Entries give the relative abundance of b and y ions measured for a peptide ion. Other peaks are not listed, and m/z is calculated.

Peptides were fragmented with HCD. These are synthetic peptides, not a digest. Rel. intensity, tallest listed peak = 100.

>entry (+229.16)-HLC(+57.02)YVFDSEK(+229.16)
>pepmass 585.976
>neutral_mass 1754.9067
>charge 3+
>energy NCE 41
'184.118': 4 <b1²⁺> | '240.660': 9 <b2²⁺> | '320.676': 72 <b3²⁺> | '367.229': 100 <b1> | '376.276': 77 <y1> |
'402.207': 5 <b4²⁺> | '480.313': 94 <b2> | '505.318': 23 <y2> | '592.350': 70 <y3> | '640.344': 93 <b3> |
'707.377': 48 <y4> | '803.407': 36 <b4> | '854.446': 39 <y5> | '902.476': 8 <b5> | '953.514': 5 <y6>

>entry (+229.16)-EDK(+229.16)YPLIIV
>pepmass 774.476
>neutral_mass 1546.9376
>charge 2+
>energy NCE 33
'231.170': 4 <y2> | '359.213': 3 <b1> | '474.240': 8 <b2> | '497.784': 14 <b4²⁺> | '546.310': 10 <b5²⁺> |
'554.391': 2 <y5> | '602.853': 74 <b6²⁺> | '659.395': 100 <b7²⁺> | '715.937': 41 <b8²⁺> | '831.498': 2 <b3> |
'994.561': 5 <b4> | '1074.712': 2 <y7> | '1204.698': 2 <b6> | '1317.782': 2 <b7>

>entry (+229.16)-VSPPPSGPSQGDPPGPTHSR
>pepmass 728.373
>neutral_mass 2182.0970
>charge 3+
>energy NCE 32
'175.119': 2 <y1> | '262.151': 2 <y2> | '329.239': 2 <b1> | '376.196': 10 <y7²⁺> | '399.210': 1 <y3> |
'416.271': 14 <b2> | '424.722': 100 <y8²⁺> | '513.323': 3 <b3> | '597.310': 3 <y5> | '610.376': 1 <b4> |
'654.332': 5 <y6> | '666.818': 3 <y13²⁺> | '695.329': 2 <y14²⁺> | '751.385': 12 <y7> | '794.461': 14 <b6> |
'848.437': 52 <y8> | '851.482': 16 <b7> | '1020.486': 3 <y10> | '1035.567': 2 <b9> | '1148.544': 2 <y11> |
'1335.674': 13 <b12>